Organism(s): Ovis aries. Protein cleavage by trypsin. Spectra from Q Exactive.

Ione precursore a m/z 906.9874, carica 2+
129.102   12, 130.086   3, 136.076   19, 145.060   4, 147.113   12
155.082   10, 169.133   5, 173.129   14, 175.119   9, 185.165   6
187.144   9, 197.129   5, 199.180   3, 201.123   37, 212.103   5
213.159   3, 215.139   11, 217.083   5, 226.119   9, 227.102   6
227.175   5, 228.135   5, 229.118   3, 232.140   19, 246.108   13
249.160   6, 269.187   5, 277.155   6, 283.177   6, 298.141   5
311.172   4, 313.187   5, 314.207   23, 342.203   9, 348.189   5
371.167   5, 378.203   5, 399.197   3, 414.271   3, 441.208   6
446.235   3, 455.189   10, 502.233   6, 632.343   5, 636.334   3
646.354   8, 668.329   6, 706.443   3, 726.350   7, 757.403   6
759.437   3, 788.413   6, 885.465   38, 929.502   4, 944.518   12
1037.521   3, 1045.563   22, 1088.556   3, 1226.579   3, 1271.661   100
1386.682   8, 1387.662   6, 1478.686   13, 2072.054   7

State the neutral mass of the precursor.
1811.960 Da [(m/z − 1.00728) × 2].

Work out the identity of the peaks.
mz,ion
175.119,y(1)
232.140,y(2)
446.235,y(4)
646.354,y(6)
759.437,y(7)
944.518,y(9)
1045.563,y(10)
1271.661,y(12)
636.334,y(12)^2
1386.682,y(13)
201.123,b(2)
314.207,b(3)
1037.521,b(10)-NH3
173.129,a(2)
185.165,LV-CO internal
199.180,LL-CO internal
213.159,LV internal
227.102,PE internal
227.175,LL internal
229.118,LD internal
342.203,LLD internal

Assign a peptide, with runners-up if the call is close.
{"SLLLDPETGQLSLVDGR": "confident, 99%"}